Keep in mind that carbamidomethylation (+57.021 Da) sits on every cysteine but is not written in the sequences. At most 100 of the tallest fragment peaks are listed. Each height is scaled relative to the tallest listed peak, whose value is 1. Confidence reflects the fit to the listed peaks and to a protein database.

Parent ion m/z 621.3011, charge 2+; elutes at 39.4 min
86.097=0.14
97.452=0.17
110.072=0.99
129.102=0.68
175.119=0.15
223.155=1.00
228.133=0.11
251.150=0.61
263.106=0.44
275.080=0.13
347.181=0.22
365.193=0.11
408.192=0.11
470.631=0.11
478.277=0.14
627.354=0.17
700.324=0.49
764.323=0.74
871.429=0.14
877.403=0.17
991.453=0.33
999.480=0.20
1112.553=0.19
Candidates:
#1 HINIPSGDM(+15.99)NK	good, 90%
Modifications: oxidation on M9
Calculated mass: 1240.5870 Da
Mass error: +0.5 ppm
Explained intensity: 77%
Protein's organism: Plasmodium berghei
Order not shown by the fragments: H1-I2, P5-D8, M9-K11
Assignments:
y3 408.192
y7 764.323
y8 877.403
y9 991.453
b2 251.150
b3 365.193
b4 478.277
y1-H2O 129.102
y7-CH4SO 700.324
b3-H2O 347.181
a2 223.155
int(IN) 228.133
imm L/I 86.097
imm H 110.072

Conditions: Protease used: trypsin. Spectra from Q Exactive Plus.